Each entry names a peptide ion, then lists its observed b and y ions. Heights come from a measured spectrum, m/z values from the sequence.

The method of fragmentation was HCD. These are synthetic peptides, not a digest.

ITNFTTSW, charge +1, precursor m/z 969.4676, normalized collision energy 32
{205.0972, 49} <y1>
{215.1390, 39} <b2>
{292.1292, 76} <y2>
{329.1819, 100} <b3>
{393.1768, 16} <y3>
{476.2504, 50} <b4>
{494.2245, 15} <y4>
{577.2980, 24} <b5>
{678.3457, 12} <b6>

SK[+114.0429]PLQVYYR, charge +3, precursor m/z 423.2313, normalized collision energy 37
{175.1190, 100} <y1>
{214.1186, 11} <b3++>
{330.1772, 26} <b2>
{338.1823, 47} <y2>
{427.2299, 4} <b3>
{501.2456, 100} <y3>
{540.3140, 16} <b4>
{600.3140, 92} <y4>
{728.3726, 21} <y5>
{841.4567, 7} <y6>

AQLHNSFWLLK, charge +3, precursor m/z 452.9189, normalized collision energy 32
{147.1128, 92} <y1>
{187.1441, 2} <y3++>
{200.1030, 43} <b2>
{260.1969, 100} <y2>
{280.1837, 5} <y4++>
{282.6481, 3} <b5++>
{313.1870, 2} <b3>
{326.1641, 2} <b6++>
{373.2809, 53} <y3>
{450.2459, 9} <b4>
{492.7379, 2} <b8++>
{522.7849, 93} <y8++>
{559.3602, 80} <y4>
{564.2889, 7} <b5>
{579.3269, 35} <y9++>
{643.3562, 3} <y10++>
{651.3209, 19} <b6>
{706.4286, 21} <y5>
{793.4607, 27} <y6>
{798.3893, 13} <b7>
{907.5036, 69} <y7>
{984.4686, 5} <b8>
{1044.5625, 12} <y8>

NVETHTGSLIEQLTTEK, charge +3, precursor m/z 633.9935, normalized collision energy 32
{147.1128, 46} <y1>
{214.1186, 36} <b2>
{276.1554, 19} <y2>
{343.1612, 6} <b3>
{377.2031, 43} <y3>
{470.2302, 5} <b9++>
{478.2508, 59} <y4>
{581.2678, 16} <b5>
{591.3348, 49} <y5>
{682.3155, 8} <b6>
{719.3934, 40} <y6>
{728.8857, 14} <y13++>
{739.3369, 5} <b7>
{779.4096, 10} <y14++>
{826.3690, 36} <b8>
{843.9308, 20} <y15++>
{848.4360, 100} <y7>
{877.4338, 4} <b16++>
{893.4651, 13} <y16++>
{939.4531, 35} <b9>
{961.5201, 29} <y8>
{1052.5371, 11} <b10>
{1074.6041, 6} <y9>
{1181.5797, 11} <b11>
{1218.6576, 13} <y11>
{1319.7053, 11} <y12>

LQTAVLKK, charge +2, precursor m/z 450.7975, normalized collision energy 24
{147.1128, 7} <y1>
{242.1499, 44} <b2>
{275.2078, 5} <y2>
{343.1976, 5} <b3>
{388.2918, 5} <y3>
{394.2554, 9} <y7++>
{414.2347, 1} <b4>
{487.3603, 5} <y4>
{513.3031, 2} <b5>
{558.3973, 13} <y5>
{626.3872, 2} <b6>
{659.4450, 100} <y6>
{787.5036, 11} <y7>

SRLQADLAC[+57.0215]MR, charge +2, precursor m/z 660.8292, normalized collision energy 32
{175.1190, 38} <y1>
{244.1404, 18} <b2>
{306.1594, 9} <y2>
{336.1772, 2} <b6++>
{357.2245, 8} <b3>
{392.7192, 3} <b7++>
{428.2378, 3} <b8++>
{466.1901, 8} <y3>
{482.7206, 1} <y8++>
{485.2831, 6} <b4>
{508.2531, 2} <b9++>
{537.2272, 13} <y4>
{556.3202, 4} <b5>
{617.3132, 5} <y10++>
{650.3113, 100} <y5>
{671.3471, 95} <b6>
{765.3382, 20} <y6>
{784.4312, 13} <b7>
{836.3753, 33} <y7>
{855.4683, 27} <b8>
{964.4339, 21} <y8>
{1015.4990, 14} <b9>
{1077.5179, 29} <y9>
{1146.5394, 8} <b10>

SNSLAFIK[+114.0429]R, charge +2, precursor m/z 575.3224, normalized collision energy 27
{175.1190, 8} <y1>
{202.0822, 23} <b2>
{289.1143, 25} <b3>
{374.7269, 2} <y5++>
{402.1983, 4} <b4>
{417.2568, 15} <y2>
{431.2689, 3} <y6++>
{473.2354, 6} <b5>
{474.7849, 6} <y7++>
{530.3409, 24} <y3>
{531.8063, 2} <y8++>
{620.3038, 2} <b6>
{677.4093, 63} <y4>
{748.4464, 100} <y5>
{861.5305, 26} <y6>
{948.5625, 32} <y7>
{975.5258, 1} <b8>

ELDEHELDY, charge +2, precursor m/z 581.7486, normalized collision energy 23
{182.0812, 100} <y1>
{243.1339, 10} <b2>
{297.1081, 82} <y2>
{358.1609, 3} <b3>
{410.1922, 3} <y3>
{491.2116, 9} <b8++>
{517.2273, 3} <y8++>
{624.2624, 9} <b5>
{676.2937, 5} <y5>
{753.3050, 9} <b6>
{805.3363, 4} <y6>
{866.3890, 30} <b7>
{920.3632, 41} <y7>
{981.4160, 48} <b8>
{1033.4473, 1} <y8>

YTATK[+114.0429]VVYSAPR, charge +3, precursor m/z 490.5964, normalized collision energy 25
{175.1190, 1} <y1>
{265.1183, 16} <b2>
{272.1717, 7} <y2>
{297.1557, 10} <y5++>
{340.1741, 1} <b5++>
{343.2088, 12} <y3>
{346.6899, 2} <y6++>
{389.7083, 6} <b6++>
{430.2408, 54} <y4>
{437.2031, 2} <b4>
{439.2425, 3} <b7++>
{517.2931, 6} <y8++>
{567.8170, 8} <y9++>
{593.3042, 100} <y5>
{603.3355, 17} <y10++>
{653.8593, 7} <y11++>
{679.3409, 5} <b5>
{692.3726, 26} <y6>
{778.4094, 22} <b6>
{791.4410, 8} <y7>
{877.4778, 9} <b7>